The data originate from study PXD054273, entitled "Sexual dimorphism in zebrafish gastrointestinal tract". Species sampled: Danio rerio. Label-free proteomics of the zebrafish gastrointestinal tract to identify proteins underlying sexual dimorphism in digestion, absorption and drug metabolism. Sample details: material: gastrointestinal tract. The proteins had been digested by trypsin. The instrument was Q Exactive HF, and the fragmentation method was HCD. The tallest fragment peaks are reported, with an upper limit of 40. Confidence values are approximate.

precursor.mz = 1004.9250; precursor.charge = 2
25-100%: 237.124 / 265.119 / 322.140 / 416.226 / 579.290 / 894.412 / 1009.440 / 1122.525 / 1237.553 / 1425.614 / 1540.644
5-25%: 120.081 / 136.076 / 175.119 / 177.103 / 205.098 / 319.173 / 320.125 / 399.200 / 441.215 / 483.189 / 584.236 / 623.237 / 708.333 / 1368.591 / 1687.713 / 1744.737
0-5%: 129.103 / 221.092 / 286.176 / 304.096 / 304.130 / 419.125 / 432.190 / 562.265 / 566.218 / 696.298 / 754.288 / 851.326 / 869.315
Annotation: y1 175.119; y3 319.173; y4 416.226; y5 579.290; y6 708.333; y7 894.412; y8 1009.440; y9 1122.525; y10 1237.553; y11 1368.591; y12 1425.614; y13 1540.644; y14 1687.713; y15 1744.737; b2 265.119; b3 322.140; b5 584.236; y4-NH3 399.200; y5-NH3 562.265; b3-H2O 304.130; b7-H2O 754.288; b8-H2O 869.315; a2 237.124; internal-GF-CO 177.103; internal-GF 205.098; internal-YG 221.092; internal-DGM 304.096; internal-GFD 320.125; internal-DGMD 419.125; internal-YGFD 483.189; Imm-F 120.081; Imm-Y 136.076
Matches:
  TYGFDGMDLDWEYPGSR: confident
Mods: none; Molecular formula: C90H121N21O30S; Intensity explained: 94%; Bond coverage: 14 of 16; From protein: chitinase (chia.2, Q6P006); Position in protein: 129-145; Species: Danio rerio; Observed mass: 2007.835 Da; Residues whose order the peaks leave open: T1-Y2, G15-S16